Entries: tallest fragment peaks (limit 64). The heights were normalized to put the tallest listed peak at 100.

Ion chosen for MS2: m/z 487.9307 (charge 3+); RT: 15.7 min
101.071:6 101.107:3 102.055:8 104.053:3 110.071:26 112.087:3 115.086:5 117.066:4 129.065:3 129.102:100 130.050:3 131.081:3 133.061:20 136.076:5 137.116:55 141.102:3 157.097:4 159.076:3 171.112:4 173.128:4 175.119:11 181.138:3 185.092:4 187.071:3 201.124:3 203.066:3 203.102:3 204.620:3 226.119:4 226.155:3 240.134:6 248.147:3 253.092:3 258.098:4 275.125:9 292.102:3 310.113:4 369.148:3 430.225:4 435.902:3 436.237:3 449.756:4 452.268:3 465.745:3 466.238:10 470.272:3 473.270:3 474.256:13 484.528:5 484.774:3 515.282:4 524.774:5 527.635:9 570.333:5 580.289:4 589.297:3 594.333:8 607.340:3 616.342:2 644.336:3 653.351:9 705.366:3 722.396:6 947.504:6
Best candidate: GVKETPQQKYQR
Probability correct: 99%
Lower-ranked matches: none found
Modified residues: none; Mass error: -2.3 ppm; Matched intensity: 49%; Protein's organism: Homo sapiens; Measured neutral mass: 1460.770 Da
Ion assignments: 175.12 -> y1 | 466.24 -> y3 | 594.33 -> y4 | 722.40 -> y5 | 947.50 -> y7 | 474.26 -> y7 2+ | 524.77 -> y8 2+ | 589.30 -> y9 2+ | 653.35 -> y10 2+ | 435.90 -> y10 3+ | 157.10 -> b2 | 515.28 -> b5 | 644.34 -> b11 2+ | 705.37 -> y5-NH3 | 465.75 -> y7-NH3 2+ | 580.29 -> y9-H2O 2+ | 129.10 -> a2 | 226.12 -> int PQ | 101.07 -> immonium Q | 101.11 -> immonium K | 102.06 -> immonium E | 112.09 -> immonium R-NH3 | 136.08 -> immonium Y | 436.24 -> y10 3+ 13C

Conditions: Species of origin: Homo sapiens. Sample conditions: material: cell lysate; method: SILAC, Q Exactive; silac pair: MCF-10A vs MCF-7. Fragmentation mode: HCD.